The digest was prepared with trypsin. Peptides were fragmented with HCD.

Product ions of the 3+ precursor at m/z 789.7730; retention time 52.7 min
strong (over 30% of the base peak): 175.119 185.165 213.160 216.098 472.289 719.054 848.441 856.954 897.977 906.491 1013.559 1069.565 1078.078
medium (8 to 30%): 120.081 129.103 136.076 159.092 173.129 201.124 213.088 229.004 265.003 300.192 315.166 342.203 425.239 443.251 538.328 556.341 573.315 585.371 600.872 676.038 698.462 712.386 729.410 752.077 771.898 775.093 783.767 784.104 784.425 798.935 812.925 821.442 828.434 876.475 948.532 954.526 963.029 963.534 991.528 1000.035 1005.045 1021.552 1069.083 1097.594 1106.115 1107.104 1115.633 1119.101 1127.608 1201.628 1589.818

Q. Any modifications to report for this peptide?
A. Modifications to report: none.

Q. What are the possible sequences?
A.
#1 LVETLVAVYRMTYVGVGANRR	0.99

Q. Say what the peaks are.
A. [(136.076, "imm Y"), (175.119, "y1"), (185.165, "a2"), (213.160, "b2"), (342.203, "b3"), (425.239, "b4-H2O"), (443.251, "b4"), (538.328, "b5-H2O"), (556.341, "b5"), (573.315, "y5"), (676.038, "y18+++"), (712.386, "y7-NH3"), (719.054, "y19+++"), (729.410, "y7"), (752.077, "y20+++"), (771.898, "y13++"), (783.767, "precursor-H2O+++"), (784.104, "precursor-NH3+++"), (812.925, "y14-NH3++"), (821.442, "y14++"), (848.441, "y15-NH3++"), (856.954, "y15++"), (897.977, "y16-NH3++"), (906.491, "y16++"), (954.526, "y17-NH3++"), (963.029, "y17++"), (963.534, "y17++ 13C"), (991.528, "y9"), (1005.045, "y18-NH3++"), (1013.559, "y18++"), (1069.083, "y19-H2O++"), (1069.565, "y19-NH3++"), (1078.078, "y19++"), (1119.101, "y20-NH3++"), (1127.608, "y20++")]